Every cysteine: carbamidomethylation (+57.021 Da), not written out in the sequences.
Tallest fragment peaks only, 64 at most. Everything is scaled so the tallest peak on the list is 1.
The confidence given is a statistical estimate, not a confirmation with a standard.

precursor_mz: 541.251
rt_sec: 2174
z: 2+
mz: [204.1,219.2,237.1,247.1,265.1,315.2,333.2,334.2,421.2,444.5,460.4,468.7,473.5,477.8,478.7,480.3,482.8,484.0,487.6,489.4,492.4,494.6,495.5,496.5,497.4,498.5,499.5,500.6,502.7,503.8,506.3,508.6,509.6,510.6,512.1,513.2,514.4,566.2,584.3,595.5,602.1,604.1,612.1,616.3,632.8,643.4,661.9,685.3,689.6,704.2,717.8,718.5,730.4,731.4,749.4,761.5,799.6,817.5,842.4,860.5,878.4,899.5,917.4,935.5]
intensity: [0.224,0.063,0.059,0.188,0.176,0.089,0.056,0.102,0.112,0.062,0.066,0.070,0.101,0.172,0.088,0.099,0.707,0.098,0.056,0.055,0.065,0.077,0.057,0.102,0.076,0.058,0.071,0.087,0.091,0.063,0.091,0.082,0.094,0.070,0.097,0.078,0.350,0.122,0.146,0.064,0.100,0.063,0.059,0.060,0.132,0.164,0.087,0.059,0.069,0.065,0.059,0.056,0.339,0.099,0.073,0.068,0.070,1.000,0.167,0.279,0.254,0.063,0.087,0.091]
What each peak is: 204.1 is y(2) +GK | 333.2 is y(3) +E | 480.3 is y(4) +F | 643.4 is y(5) +Y | 730.4 is y(6) +S | 817.5 is y(7) +S | 477.8 is y(8) 2+ +H | 265.1 is b(2) +[+27.9949]-VH | 749.4 is b(6) | 878.4 is b(7) +E | 935.5 is b(8) +G | 315.2 is y(3)-H2O | 247.1 is b(2)-H2O | 334.2 is b(3)-H2O | 421.2 is b(4)-H2O | 584.3 is b(5)-H2O | 860.5 is b(7)-H2O | 917.4 is b(8)-H2O | 237.1 is a(2)
Candidate: [+27.9949]-VHSSYFEGK (very likely)
Modified residues: formylation on the N-terminus
Monoisotopic mass: 1080.4876 Da
Explained intensity: 46%

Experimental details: The study covers Mus musculus and Rattus norvegicus. Sample details: material: brain membrane fraction; treatment: affinity purification with anti-RTN4R; method: Orbitrap Elite, CID top10. Proteolysis was carried out with trypsin. MS2 resolution: low (0.5 m/z tolerance).